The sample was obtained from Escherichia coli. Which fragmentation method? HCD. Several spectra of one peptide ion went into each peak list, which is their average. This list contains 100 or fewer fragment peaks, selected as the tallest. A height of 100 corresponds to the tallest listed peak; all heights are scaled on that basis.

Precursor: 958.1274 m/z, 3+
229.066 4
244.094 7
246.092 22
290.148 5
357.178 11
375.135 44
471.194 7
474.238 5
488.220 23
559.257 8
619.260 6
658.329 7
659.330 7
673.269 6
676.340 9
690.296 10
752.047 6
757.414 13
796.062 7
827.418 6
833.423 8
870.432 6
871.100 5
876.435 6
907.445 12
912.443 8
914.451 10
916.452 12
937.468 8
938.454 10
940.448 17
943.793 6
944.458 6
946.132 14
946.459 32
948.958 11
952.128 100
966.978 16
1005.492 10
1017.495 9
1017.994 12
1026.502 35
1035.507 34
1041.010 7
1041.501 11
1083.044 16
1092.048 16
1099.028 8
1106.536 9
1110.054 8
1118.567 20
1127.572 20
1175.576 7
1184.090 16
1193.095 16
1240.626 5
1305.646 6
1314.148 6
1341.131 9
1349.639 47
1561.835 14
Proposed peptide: MNELMALHTGQSLEQIERDTERDR
P(correct): 0.99
Modified residues: none
Elemental formula: C116H194N38O43S2
Calculated monoisotopic mass: 2871.3603 Da
Backbone bonds with an ion: 14 of 23
Protein match: ATP-dependent Clp protease proteolytic subunit (clpP, P0A6G7)
Location: 163-186
Protein's organism: Escherichia coli
Order not fixed by the main ion series: G10-E14, Q15-E17, R18-D19, T20-R22
Peak assignments: b2-NH3 229.066, NE internal 244.094, b2 246.092, y2 290.148, NEL internal 357.178, b3 375.135, b4-NH3 471.194, y7++ 474.238, b4 488.220, b5 619.260, y5-H2O 658.329, y10++ 659.330, b6-NH3 673.269, y5 676.340, b6 690.296, y21+++ 833.423, y22+++ 876.435, y15-H2O++ 907.445, a8 912.443, y23+++ 914.451, y15++ 916.452, b8 940.448, precursor-H2O+++ 952.128, y16++ 966.978, y17-H2O++ 1026.502, y17++ 1035.507, b9 1041.501, y18-H2O++ 1083.044, y18++ 1092.048, b19++ 1099.028, y19-H2O++ 1118.567, y19++ 1127.572, y20-H2O++ 1184.090, y20++ 1193.095, y21-H2O++ 1240.626, y22-NH3++ 1305.646, y22++ 1314.148, b23-NH3++ 1341.131, b23++ 1349.639